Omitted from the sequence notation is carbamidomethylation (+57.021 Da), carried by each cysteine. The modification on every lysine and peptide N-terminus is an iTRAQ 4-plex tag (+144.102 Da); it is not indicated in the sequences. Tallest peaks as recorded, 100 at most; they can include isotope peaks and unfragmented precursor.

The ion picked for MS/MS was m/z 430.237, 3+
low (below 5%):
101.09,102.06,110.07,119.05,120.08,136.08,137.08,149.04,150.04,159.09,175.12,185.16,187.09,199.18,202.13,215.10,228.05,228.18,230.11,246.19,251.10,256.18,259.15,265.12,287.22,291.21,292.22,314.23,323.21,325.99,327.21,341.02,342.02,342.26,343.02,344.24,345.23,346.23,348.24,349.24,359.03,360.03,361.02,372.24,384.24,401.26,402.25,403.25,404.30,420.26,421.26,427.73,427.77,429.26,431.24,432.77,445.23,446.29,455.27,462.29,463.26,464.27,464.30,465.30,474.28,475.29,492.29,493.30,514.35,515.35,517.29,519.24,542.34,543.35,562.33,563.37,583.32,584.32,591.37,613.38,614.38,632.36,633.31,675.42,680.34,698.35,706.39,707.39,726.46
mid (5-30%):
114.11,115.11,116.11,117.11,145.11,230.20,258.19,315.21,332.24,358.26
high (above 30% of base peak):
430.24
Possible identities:
- LSFVDYEK 99%
PTMs: only the fixed ones
Chemical formula: C55[13C]6H93N11[15N]2O17
Theoretical neutral mass: 1287.6954 Da
Matched intensity: 79%
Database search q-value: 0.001
Protein match: Calaxin (Clxn, Q9D3N2)
Location: 166-173
Protein's organism: Mus musculus
Observed mass: 1287.689 Da
Residues whose order the peaks leave open: none
Assigned peaks: 102.06 (imm(E)), 114.11 (tag reporter), 115.11 (tag reporter), 116.11 (tag reporter), 117.11 (tag reporter), 120.08 (imm(F)), 136.08 (imm(Y)), 137.08 (imm(Y) M+1), 145.11 (cleaved tag), 230.20 (a1), 258.19 (b1), 291.21 (y1), 292.22 (y1 M+1), 327.21 (b2-H2O), 345.23 (b2), 346.23 (b2 M+1), 402.25 (y2-H2O), 403.25 (y2-H2O M+1), 420.26 (y2), 421.26 (y2 M+1), 430.24 (parent^3), 464.30 (a3), 465.30 (a3 M+1), 474.28 (b3-H2O), 475.29 (b3-H2O M+1), 492.29 (b3), 493.30 (b3 M+1), 563.37 (a4), 583.32 (y3), 584.32 (y3 M+1), 591.37 (b4), 680.34 (y4-H2O), 698.35 (y4), 706.39 (b5), 707.39 (b5 M+1)

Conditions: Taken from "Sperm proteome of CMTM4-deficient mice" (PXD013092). The sample was sourced from Mus musculus. Sample details: material: sperm; itraq mix: Cmtm4 knockout and wild type. Cleavage enzyme: trypsin. What were the spectra measured on? Q Exactive.